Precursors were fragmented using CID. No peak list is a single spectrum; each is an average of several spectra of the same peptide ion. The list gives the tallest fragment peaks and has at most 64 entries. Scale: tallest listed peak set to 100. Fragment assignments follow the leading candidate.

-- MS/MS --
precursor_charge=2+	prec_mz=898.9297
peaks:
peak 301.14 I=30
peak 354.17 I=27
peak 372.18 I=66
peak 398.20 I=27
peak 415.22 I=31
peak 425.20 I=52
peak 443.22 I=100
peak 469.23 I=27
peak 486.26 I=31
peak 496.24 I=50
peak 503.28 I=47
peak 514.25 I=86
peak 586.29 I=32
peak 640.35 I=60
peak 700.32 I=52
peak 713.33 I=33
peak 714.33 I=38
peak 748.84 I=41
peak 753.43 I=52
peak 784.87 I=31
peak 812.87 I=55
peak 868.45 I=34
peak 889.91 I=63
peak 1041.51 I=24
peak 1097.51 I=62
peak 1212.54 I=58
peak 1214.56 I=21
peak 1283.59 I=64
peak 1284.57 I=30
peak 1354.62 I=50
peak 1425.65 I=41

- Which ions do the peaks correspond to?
  443.22 b6; 514.25 b7; 372.18 b5; 1283.59 y12; 889.91 prec-H2O^2; 1097.51 y10; 640.35 y5; 1212.54 y11; 812.87 y17^2; 700.32 b9; 425.20 b6-H2O; 753.43 y6; 496.24 b7-H2O; 1354.62 y13; 503.28 y4; 1425.65 y14; 748.84 y15^2; 868.45 y7; 713.33 y14^2; 486.26 y4-NH3; 415.22 a6; 1284.57 y12 iso1; 301.14 b4; 354.17 b5-H2O

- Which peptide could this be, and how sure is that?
  ATGAAAAADGGDDLHNTLR, confident, 99%

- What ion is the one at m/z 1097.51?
  The ion y10 gives the peak at m/z 1097.51; it corresponds to the last 10 residues (GGDDLHNTLR), charge 1+.

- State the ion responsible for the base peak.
  m/z 443.22 represents b6, namely the first 6 residues (ATGAAA), charge 1+.

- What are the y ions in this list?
  y4, y5, y6, y7, y10, y11, y12, y13, y14, y15 and y17.